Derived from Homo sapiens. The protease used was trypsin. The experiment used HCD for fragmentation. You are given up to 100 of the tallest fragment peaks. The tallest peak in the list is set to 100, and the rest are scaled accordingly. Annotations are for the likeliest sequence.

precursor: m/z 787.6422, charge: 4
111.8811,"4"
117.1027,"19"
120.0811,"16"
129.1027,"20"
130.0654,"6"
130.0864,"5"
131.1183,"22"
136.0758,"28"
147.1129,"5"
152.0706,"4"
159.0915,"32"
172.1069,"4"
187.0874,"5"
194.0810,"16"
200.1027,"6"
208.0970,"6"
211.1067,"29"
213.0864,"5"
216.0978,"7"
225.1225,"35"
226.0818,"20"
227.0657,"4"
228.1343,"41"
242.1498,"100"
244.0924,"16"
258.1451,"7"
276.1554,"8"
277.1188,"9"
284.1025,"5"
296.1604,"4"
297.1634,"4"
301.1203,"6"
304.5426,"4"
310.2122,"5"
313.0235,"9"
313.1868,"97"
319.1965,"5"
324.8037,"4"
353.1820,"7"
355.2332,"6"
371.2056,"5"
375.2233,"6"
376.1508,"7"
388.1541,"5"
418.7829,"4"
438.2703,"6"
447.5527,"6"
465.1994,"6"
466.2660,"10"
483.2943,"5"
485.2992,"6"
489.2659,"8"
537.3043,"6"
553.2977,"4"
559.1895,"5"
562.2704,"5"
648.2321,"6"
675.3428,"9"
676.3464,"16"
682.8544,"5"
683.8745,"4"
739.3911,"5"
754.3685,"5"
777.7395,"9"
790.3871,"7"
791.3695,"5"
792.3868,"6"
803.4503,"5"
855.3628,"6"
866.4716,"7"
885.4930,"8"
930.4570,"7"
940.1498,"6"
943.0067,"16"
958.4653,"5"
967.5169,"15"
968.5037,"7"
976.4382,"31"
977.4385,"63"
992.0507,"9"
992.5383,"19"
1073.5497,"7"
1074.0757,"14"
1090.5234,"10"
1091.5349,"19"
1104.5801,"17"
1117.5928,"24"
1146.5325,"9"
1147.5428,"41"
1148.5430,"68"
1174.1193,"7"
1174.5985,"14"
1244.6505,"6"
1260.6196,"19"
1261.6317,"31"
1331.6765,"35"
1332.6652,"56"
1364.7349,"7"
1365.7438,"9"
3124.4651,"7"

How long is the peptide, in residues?
27 residues.

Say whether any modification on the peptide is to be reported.
No modification to report.

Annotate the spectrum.
120.0811: Imm-F
129.1027: y1-H2O
130.0864: y1-NH3
136.0758: Imm-Y
147.1129: y1
159.0915: Imm-W
211.1067: b2-NH3
225.1225: y4-NH3²⁺
228.1343: b2
319.1965: y3
465.1994: SYVD internal
466.2660: y4
537.3043: y5
803.4503: y14²⁺
866.4716: y8
967.5169: y9
992.0507: y17²⁺
1104.5801: y10
1174.1193: y20²⁺
1364.7349: y12
1365.7438: y12 iso1

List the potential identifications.
VQNEGSWNSYVDYKIFLHTNSKAFTAK 0.99

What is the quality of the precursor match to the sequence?
From the calculated m/z, 787.6438, an error of -2.0 ppm follows.

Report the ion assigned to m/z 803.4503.
m/z 803.4503 corresponds to y14²⁺, i.e. the last 14 residues (KIFLHTNSKAFTAK), charge 2+.

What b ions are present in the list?
b2.